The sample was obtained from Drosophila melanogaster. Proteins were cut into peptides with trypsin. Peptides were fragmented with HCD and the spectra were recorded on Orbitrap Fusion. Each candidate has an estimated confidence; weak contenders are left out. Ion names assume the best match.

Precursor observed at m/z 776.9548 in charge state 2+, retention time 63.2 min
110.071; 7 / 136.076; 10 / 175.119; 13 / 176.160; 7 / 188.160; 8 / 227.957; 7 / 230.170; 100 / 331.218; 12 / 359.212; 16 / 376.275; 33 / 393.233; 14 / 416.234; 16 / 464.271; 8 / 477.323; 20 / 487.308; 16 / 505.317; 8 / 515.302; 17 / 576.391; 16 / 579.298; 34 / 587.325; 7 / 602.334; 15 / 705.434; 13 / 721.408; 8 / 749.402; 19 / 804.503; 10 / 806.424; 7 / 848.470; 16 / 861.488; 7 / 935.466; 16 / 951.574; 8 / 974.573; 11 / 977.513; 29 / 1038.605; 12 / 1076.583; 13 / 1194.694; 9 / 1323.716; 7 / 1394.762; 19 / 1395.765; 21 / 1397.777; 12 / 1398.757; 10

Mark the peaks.
mz,ion
376.275,y_1
477.323,y_2
576.391,y_3
705.434,y_4
804.503,y_5
951.574,y_6
1038.605,y_7
1194.694,y_9
359.212,b_1
416.234,b_2
515.302,b_3
602.334,b_4
749.402,b_5
848.470,b_6
977.513,b_7
1076.583,b_8
331.218,a_1
487.308,a_3
721.408,a_5
230.170,whole tag

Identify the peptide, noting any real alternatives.
[TMT6plex]-EGVSFVEVTK[TMT6plex] 0.99

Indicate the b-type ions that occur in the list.
b1, b2, b3, b4, b5, b6, b7 and b8.

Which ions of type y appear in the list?
y1, y2, y3, y4, y5, y6, y7 and y9.